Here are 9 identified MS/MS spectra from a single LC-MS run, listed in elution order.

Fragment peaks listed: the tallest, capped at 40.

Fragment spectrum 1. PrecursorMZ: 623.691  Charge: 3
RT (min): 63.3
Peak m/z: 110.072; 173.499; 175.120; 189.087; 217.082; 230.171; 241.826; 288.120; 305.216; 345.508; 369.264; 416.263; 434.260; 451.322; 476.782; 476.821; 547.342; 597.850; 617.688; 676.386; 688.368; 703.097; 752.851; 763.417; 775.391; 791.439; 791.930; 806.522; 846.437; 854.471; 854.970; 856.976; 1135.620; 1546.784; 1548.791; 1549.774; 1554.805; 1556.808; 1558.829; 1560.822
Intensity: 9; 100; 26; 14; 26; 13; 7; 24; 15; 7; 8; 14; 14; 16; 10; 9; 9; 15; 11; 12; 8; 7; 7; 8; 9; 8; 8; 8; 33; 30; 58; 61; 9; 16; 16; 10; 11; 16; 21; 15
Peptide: [+304.2071]-ELESEK[+304.2071]EQLR (strong)
Monoisotopic mass: 1868.0500 Da
Cleavages seen: 7 of 9
Source protein: Girdin (Ccdc88a, Q5SNZ0)
Position in protein: 729-738
What each peak is: 175.12 [y1]; 305.22 [whole tag]; 416.26 [y3]; 434.26 [b1]; 547.34 [b2]; 617.69 [p-H2O^3]; 676.39 [b3]; 763.42 [b4]; 791.44 [b8^2]

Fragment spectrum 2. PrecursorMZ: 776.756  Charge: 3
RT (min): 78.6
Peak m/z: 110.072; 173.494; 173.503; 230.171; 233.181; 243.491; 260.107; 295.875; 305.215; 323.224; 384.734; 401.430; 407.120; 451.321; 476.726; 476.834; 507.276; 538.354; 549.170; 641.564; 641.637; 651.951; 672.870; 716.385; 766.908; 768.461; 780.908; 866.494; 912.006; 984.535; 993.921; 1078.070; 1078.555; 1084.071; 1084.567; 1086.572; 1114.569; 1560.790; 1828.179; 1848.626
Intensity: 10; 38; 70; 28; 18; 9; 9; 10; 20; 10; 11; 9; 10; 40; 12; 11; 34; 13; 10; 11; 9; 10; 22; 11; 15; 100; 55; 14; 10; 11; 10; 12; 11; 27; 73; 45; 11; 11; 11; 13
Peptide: [+304.2071]-SDFK[+304.2071]EESEPGYK[+304.2071] (strong)
Monoisotopic mass: 2327.2467 Da
Cleavages seen: 5 of 11
Source protein: Glutamine--tRNA ligase (Qars1, Q8BML9)
Position in protein: 617-628
What each peak is: 305.22 [whole tag]; 384.73 [y4^2]; 451.32 [y1]; 507.28 [b2]; 672.87 [b6^2]; 716.39 [b7^2]; 768.46 [y4]; 780.91 [b8^2]; 984.54 [y6]

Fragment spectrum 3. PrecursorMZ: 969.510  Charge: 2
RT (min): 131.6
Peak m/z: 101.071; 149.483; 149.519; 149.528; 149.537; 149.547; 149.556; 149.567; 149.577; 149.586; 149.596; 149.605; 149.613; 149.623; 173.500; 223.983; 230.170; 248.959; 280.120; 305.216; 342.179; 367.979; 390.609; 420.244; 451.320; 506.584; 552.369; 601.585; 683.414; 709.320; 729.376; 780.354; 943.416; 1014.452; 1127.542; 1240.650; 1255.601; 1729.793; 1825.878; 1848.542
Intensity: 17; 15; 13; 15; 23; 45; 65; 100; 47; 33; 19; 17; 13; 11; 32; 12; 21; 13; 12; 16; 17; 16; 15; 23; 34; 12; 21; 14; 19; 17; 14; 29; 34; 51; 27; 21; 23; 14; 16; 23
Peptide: [+304.2071]-DC[+57.0215]EAYALQMTK[+304.2071] (strong)
Monoisotopic mass: 1936.9884 Da
Cleavages seen: 9 of 10
What each peak is: 101.07 [immonium Q]; 305.22 [whole tag]; 420.24 [b1]; 451.32 [y1]; 552.37 [y2]; 683.41 [y3]; 709.32 [b3]; 780.35 [b4]; 943.42 [b5]; 1014.45 [b6]; 1127.54 [b7]; 1255.60 [b8]

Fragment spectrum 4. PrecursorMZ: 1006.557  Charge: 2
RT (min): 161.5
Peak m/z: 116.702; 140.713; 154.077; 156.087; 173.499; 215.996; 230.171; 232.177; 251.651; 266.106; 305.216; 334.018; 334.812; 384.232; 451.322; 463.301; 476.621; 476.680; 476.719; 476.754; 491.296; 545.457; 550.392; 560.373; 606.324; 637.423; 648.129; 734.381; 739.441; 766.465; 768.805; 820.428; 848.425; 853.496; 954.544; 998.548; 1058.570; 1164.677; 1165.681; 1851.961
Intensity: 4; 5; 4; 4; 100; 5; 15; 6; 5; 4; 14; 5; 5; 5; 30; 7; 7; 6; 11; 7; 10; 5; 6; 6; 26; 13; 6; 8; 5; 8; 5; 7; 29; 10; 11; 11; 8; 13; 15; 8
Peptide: [+304.2071]-WDQNPLTSESVK[+304.2071] (strong)
Monoisotopic mass: 2011.0872 Da
Cleavages seen: 10 of 11
Source protein: Phosphopentomutase (Pgm2, Q7TSV4)
Position in protein: 33-44
What each peak is: 305.22 [whole tag]; 451.32 [y1]; 463.30 [a1]; 491.30 [b1]; 550.39 [y2]; 606.32 [b2]; 637.42 [y3]; 734.38 [b3]; 766.47 [y4]; 820.43 [a4]; 848.43 [b4]; 853.50 [y5]; 954.54 [y6]; 1058.57 [b6]; 1164.68 [y8]; 1165.68 [y8 13C]

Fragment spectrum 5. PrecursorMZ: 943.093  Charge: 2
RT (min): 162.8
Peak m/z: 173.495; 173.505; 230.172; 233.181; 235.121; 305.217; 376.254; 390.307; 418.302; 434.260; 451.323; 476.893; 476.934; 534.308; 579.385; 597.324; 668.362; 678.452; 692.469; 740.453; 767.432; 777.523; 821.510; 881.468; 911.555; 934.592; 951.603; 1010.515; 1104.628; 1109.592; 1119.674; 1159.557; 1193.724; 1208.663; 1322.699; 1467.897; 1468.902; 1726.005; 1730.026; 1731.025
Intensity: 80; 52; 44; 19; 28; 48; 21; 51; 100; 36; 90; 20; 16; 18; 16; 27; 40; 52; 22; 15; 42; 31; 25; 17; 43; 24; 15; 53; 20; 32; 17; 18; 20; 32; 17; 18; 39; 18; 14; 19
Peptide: [+304.2071]-LPHSVLLEIQK[+304.2071] (very strong)
Monoisotopic mass: 1884.1694 Da
Cleavages seen: 6 of 10
Source protein: Phosphoserine aminotransferase (Psat1, Q99K85)
Position in protein: 17-27
What each peak is: 305.22 [whole tag]; 390.31 [a1]; 418.30 [b1]; 451.32 [y1]; 534.31 [int PHSVL]; 579.39 [y2]; 692.47 [y3]; 821.51 [y4]; 934.59 [y5]; 951.60 [b6]; 1193.72 [b8]; 1467.90 [y10]
Probably co-isolated: [+304.2071]-EYAVNEVVGGIK[+304.2071] (2+, m/z 943.55): 597.32 [b2]; 668.36 [b3]; 678.45 [y4]; 767.43 [b4]; 777.52 [y5]; 1010.52 [b6]; 1109.59 [b7]; 1119.67 [y8]; 1208.66 [b8]; 1322.70 [b10]

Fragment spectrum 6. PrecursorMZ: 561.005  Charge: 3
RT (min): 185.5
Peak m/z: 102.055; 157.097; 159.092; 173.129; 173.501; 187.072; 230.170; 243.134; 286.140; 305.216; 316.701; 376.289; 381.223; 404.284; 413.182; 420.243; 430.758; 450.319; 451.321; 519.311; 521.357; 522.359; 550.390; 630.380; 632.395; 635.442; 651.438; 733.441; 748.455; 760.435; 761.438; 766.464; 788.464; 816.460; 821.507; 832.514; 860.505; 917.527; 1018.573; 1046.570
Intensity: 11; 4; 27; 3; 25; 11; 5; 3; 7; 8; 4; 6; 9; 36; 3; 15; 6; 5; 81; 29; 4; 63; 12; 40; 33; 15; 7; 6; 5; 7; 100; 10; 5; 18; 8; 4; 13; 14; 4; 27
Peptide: [+304.2071]-DVLEVGELAK[+304.2071] (very strong)
Monoisotopic mass: 1679.9955 Da
Cleavages seen: 9 of 9
Source protein: N-alpha-acetyltransferase 50 (Naa50, Q6PGB6)
Position in protein: 38-47
What each peak is: 102.06 [immonium E]; 157.10 [int VG]; 187.07 [int GE]; 243.13 [int LE]; 286.14 [int EVG]; 305.22 [whole tag]; 420.24 [b1]; 451.32 [y1]; 519.31 [b2]; 522.36 [y2]; 632.40 [b3]; 635.44 [y3]; 733.44 [a4]; 761.44 [b4]; 821.51 [y5]; 832.51 [a5]; 860.51 [b5]; 917.53 [b6]; 1018.57 [a7]; 1046.57 [b7]
Probably co-isolated: [+304.2071]-VPEWVDTVK[+304.2071] (3+, m/z 561.00): 550.39 [y2]; 630.38 [b3]; 651.44 [y3]; 766.46 [y4]; 816.46 [b4]

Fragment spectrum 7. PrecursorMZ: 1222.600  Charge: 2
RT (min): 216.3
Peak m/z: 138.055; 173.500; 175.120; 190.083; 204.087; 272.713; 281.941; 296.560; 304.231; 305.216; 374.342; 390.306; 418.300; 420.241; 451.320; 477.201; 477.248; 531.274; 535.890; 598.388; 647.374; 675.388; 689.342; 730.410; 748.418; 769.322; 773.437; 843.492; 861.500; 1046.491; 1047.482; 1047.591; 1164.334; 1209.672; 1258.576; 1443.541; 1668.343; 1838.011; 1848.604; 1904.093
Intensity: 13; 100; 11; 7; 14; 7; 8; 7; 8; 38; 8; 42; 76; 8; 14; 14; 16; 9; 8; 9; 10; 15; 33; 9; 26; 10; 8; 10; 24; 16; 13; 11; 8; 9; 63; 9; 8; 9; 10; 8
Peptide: [+304.2071]-LPC[+57.0215]PEGLDPDIEDASPVC[+57.0215]R (strong)
Monoisotopic mass: 2443.1684 Da
Cleavages seen: 7 of 18
Source protein: Dual E2 ubiquitin-conjugating enzyme/E3 ubiquitin-protein ligase BIRC6 (Birc6, O88738)
Position in protein: 4836-4854
What each peak is: 175.12 [y1]; 305.22 [whole tag]; 390.31 [a1]; 418.30 [b1]; 531.27 [y4]; 675.39 [b3]; 689.34 [y6]; 1046.49 [y9]; 1258.58 [y11]

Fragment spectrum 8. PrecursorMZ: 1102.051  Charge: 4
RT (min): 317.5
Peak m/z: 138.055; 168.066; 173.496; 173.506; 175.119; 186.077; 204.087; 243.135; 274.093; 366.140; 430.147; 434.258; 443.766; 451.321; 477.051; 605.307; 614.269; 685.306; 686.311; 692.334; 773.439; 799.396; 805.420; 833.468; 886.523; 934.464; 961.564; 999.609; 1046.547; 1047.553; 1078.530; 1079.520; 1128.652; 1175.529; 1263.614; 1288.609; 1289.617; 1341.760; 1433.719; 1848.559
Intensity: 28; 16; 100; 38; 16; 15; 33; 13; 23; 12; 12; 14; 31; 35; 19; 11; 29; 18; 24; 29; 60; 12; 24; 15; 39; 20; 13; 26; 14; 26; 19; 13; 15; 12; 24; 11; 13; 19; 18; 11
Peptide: [+304.2071]-EPLELLEGGVQGTGDAQADVGSQDLSTGLSELEISNTSQR (strong)
Monoisotopic mass: 4404.1741 Da
Cleavages seen: 14 of 39
Source protein: Protein phosphatase 1F (Ppm1f, Q8CGA0)
Position in protein: 412-451
What each peak is: 175.12 [y1]; 434.26 [b1]; 605.31 [y5]; 692.33 [y6]; 773.44 [b4]; 805.42 [y7]; 886.52 [b5]; 934.46 [y8]; 999.61 [b6]; 1047.55 [y9]; 1128.65 [b7]; 1263.61 [y11]; 1341.76 [b10]; 1433.72 [y13]

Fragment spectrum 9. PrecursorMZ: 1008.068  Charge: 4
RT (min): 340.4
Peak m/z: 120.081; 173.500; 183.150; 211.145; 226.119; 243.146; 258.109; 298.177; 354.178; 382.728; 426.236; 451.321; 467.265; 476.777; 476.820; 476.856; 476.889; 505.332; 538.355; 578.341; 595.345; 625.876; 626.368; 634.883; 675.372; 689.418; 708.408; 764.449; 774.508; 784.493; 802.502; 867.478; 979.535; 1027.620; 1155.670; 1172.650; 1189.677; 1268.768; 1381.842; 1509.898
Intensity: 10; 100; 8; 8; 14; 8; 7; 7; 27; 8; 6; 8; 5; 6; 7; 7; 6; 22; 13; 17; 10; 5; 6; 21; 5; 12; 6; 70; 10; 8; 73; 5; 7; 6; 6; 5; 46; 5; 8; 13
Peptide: [+304.2071]-SLPSLPQQLIQPLTTYVSGGVQEVPLSQPESK[+304.2071] (strong)
Monoisotopic mass: 4028.2331 Da
Cleavages seen: 13 of 31
Source protein: Collagen alpha-3(VI) chain (Col6a3, E9PWQ3)
Position in protein: 803-834
What each peak is: 183.15 [int LP-CO]; 211.15 [int LP]; 226.12 [int PQ]; 258.11 [int QE]; 298.18 [int LPS]; 354.18 [int PQQ]; 382.73 [y4^2]; 426.24 [int SLPQ]; 451.32 [y1]; 467.27 [int LPQQ]; 505.33 [b2]; 538.36 [y2]; 595.35 [y8^2]; 675.37 [int PLTTYV]; 689.42 [b4]; 708.41 [int PQQLIQ]; 764.45 [y4]; 774.51 [a5]; 784.49 [b5-H2O]; 802.50 [b5]; 979.54 [y6]; 1027.62 [b7]; 1155.67 [b8]; 1172.65 [y8-NH3]; 1189.68 [y8]; 1268.77 [b9]; 1381.84 [b10]; 1509.90 [b11]

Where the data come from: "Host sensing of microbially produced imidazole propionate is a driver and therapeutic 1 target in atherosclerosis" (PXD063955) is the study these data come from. This sample is of Mus musculus origin. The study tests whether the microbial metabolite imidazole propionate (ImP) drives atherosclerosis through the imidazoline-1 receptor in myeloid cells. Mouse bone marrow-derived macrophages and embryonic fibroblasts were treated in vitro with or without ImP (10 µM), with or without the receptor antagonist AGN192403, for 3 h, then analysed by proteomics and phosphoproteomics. The proteins had been digested by trypsin. Mass spectrometer Orbitrap Fusion, fragmentation HCD.